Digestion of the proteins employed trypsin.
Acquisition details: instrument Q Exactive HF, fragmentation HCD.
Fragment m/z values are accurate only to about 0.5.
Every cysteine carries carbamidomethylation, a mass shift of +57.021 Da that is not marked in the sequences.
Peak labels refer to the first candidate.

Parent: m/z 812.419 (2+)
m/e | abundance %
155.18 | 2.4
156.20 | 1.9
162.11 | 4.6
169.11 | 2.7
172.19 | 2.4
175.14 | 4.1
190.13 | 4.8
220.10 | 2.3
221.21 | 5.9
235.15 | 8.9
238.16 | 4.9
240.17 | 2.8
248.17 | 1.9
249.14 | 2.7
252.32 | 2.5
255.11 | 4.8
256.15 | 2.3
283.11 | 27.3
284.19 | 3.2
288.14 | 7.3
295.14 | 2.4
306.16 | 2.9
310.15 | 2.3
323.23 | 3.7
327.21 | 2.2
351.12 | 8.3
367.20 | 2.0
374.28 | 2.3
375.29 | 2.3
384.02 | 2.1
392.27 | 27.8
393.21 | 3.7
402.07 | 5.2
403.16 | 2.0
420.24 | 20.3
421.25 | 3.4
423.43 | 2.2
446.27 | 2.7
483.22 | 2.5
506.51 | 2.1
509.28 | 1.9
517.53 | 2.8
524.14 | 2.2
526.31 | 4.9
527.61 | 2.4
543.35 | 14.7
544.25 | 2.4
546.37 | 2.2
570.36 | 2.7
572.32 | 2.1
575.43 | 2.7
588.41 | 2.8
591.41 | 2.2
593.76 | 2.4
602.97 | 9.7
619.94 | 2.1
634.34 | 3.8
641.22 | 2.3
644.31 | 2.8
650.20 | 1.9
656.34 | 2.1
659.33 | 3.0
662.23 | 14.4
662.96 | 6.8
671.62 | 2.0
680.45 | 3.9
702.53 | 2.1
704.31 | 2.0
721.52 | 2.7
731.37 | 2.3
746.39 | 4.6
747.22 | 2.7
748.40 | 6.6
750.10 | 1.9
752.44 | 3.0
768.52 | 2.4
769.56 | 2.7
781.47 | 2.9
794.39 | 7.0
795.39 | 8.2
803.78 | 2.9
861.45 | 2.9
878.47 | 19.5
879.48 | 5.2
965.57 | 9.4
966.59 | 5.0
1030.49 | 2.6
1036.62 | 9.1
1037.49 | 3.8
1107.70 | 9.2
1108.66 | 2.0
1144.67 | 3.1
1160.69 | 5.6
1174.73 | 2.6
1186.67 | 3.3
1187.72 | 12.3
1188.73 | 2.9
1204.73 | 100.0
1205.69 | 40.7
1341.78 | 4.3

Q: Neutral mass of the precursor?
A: (m/z − 1.00728) × 2 = 1622.823 Da.

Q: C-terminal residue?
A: Arginine (R).

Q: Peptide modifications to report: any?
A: Modifications to report: none.

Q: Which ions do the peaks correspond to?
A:
175.14,y1 +R
288.14,y2 +I
446.27,y4 +SA
543.35,y5 +P
680.45,y6 +H
781.47,y7 +T
878.47,y8 +P
965.57,y9 +S
1036.62,y10 +A
1107.70,y11 +A
1204.73,y12 +P
602.97,y12++
1341.78,y13 +H
155.18,b2 +PG
283.11,b3 +Q
420.24,b4 +H
588.41,b6 +PA
659.33,b7 +A
746.39,b8 +S
526.31,y5-NH3
861.45,y8-NH3
1186.67,y12-H2O
1187.72,y12-NH3
570.36,b6-H2O
1160.69,b12-H2O
255.11,a3
392.27,a4
421.25,b4 13C
544.25,y5 13C
747.22,b8 13C
879.48,y8 13C
966.59,y9 13C
1037.49,y10 13C
1108.66,y11 13C
1188.73,y12-NH3 13C
1205.69,y12 13C

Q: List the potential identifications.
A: PGQHPAASPTHPSAIR, 0.99

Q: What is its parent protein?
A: Kinesin-1 heavy chain (KIF5B, P33176), residues 926 to 941.

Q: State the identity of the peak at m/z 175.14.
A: Peak at m/z 175.14, assigned y1: the last residue (R), charge 1+.

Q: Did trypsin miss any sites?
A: There are none.

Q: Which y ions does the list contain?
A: y1, y2, y4, y5, y6, y7, y8, y9, y10, y11, y12 and y13.